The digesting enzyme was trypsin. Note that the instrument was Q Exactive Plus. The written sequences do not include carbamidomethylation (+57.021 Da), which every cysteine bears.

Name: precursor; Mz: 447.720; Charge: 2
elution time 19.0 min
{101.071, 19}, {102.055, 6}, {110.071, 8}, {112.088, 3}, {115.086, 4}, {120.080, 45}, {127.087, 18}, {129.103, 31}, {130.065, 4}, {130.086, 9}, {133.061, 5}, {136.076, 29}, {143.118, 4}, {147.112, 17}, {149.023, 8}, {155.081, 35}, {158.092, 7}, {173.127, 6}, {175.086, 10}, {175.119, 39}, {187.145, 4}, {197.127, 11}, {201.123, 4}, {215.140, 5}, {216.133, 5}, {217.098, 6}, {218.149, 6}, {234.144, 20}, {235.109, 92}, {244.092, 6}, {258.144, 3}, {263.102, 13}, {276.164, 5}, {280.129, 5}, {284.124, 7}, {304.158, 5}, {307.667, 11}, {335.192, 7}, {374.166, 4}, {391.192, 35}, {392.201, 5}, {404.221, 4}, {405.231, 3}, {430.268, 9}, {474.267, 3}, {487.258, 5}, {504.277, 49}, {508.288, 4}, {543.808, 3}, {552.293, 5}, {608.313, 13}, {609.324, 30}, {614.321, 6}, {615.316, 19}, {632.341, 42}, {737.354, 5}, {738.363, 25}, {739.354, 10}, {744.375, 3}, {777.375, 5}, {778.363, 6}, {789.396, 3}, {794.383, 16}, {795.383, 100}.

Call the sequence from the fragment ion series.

Converting the precursor at m/z 447.720 (2+) to neutral mass gives 893.425 Da.

Starting from water plus a proton (19.018), the y series reads from the C-terminus:
y1 175.119: +156.101 = R
y2 304.158: +129.039 = E
y3 391.192: +87.034 = S
y4 504.277: +113.085 = L/I
y5 632.341: +128.064 = Q
From the final y ion to the full peptide (MH+): 262.09 = a gap that fits D + F, or M + M (order open)

That gives [262.09 Da]QLSER; these steps do not settle the rest. L is written for L/I.

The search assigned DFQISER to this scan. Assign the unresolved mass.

262.09: DF, 262.095 by calculation
Peptide mass: 893.424 Da (calculated).

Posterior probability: 98%
Marked peaks: a2 = 235.109 | y4 = 504.277 | imm F = 120.080 | y5 = 632.341 | y1 = 175.119 | y3 = 391.192 | y5-NH3 = 615.316 | imm Q = 101.071 | b2 = 263.102 | y5-H2O++ = 307.667 | y1-NH3 = 158.092 | y5-H2O = 614.321 | imm E = 102.055 | y4-NH3 = 487.258 | y2 = 304.158 | y3-NH3 = 374.166 | imm R-NH3 = 112.088